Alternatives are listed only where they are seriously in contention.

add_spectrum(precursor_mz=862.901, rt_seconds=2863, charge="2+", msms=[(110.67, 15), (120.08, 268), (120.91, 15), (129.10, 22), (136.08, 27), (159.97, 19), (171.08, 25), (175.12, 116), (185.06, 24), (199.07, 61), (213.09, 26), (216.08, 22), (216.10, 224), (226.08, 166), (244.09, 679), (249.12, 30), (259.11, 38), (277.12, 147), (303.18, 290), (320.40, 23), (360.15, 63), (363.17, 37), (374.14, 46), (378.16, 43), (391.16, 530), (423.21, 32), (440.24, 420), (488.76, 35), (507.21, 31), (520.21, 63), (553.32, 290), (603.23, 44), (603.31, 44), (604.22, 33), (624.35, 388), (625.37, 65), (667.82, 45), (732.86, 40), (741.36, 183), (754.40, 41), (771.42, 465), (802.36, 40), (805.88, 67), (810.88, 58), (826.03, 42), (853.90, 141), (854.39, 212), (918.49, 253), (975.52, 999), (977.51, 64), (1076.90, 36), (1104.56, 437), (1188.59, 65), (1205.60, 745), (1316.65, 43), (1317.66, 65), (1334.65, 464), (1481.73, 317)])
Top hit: NEFETEGFFALHQR (near certain)
Bond coverage: 13 of 13
Source protein: Protein kinase C theta type (PRKCQ, Q04759)
Residues: 132-145
Assigned peaks:
175.12: y1
303.18: y2
440.24: y3
553.32: y4
624.35: y5
771.42: y6
918.49: y7
975.52: y8
1104.56: y9
1205.60: y10
603.31: y10^2+
1334.65: y11
667.82: y11^2+
1481.73: y12
741.36: y12^2+
805.88: y13^2+
244.09: b2
391.16: b3
520.21: b4
423.21: y3-NH3
754.40: y6-NH3
1188.59: y10-NH3
1316.65: y11-H2O
732.86: y12-NH3^2+
226.08: b2-H2O
374.14: b3-NH3
604.22: b5-NH3
216.10: a2
363.17: a3
853.90: p-H2O^2+
854.39: p-NH3^2+
249.12: internal EF-CO
259.11: internal EF-H2O
277.12: internal EF
360.15: internal FET-H2O
378.16: internal FET
507.21: internal EFET
120.08: immonium F
1317.66: y11-H2O 13C

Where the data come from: Derived from Homo sapiens. Dissociation method: HCD.